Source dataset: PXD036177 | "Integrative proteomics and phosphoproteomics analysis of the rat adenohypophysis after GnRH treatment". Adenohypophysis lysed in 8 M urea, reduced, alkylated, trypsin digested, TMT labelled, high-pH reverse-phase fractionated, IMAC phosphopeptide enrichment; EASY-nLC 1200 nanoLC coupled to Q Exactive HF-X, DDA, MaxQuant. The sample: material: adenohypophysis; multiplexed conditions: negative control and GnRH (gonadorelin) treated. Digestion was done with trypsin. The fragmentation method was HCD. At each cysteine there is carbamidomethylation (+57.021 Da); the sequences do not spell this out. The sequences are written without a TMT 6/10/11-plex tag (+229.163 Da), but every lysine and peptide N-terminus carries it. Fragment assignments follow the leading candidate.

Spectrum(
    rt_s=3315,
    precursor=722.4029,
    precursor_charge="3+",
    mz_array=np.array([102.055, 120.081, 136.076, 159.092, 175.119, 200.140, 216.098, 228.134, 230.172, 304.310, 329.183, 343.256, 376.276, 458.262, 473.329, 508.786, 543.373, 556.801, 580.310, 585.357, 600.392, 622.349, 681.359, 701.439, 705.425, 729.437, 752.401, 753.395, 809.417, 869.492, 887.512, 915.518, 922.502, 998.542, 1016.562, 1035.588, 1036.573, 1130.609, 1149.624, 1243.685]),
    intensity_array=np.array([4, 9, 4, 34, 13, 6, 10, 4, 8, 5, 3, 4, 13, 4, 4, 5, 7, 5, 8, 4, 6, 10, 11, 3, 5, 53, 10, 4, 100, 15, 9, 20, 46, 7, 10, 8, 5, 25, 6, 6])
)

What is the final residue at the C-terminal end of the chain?
That is arginine (R).

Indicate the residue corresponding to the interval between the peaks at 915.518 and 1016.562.
The distance between the peaks is 101.044, which fits the residue mass of threonine (T), 101.048.

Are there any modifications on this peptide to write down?
No, nothing to report.

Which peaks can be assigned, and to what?
ion	m/z
y(1) +R	175.119
y(4) +YIE	580.310
y(5) +T	681.359
y(6) +A	752.401
y(7) +G	809.417
y(8) +I	922.502
y(9) +L	1035.588
y(10) +N	1149.624
b(1) +L	343.256
b(3) +SL	543.373
b(4) +G	600.392
b(5) +E	729.437
b(6) +W	915.518
b(7) +T	1016.562
b(8) +N	1130.609
b(9) +L	1243.685
a(5)	701.439
int(NL-CO)	200.140
int(TN)	216.098
int(NL)	228.134
int(TNL)	329.183
imm(E)	102.055
imm(Y)	136.076
imm(W)	159.092
cleaved tag	230.172

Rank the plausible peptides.
LSLGEWTNLIGATYIER (0.99)

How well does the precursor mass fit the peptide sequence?
The deviation from the calculated m/z of 722.3983 is +6.3 ppm.

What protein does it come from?
Threonine synthase-like 1 (Thnsl1, E9PTK4), residues 275 to 291.

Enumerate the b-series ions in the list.
b1, b3, b4, b5, b6, b7, b8 and b9.

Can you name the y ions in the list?
y1, y4, y5, y6, y7, y8, y9 and y10.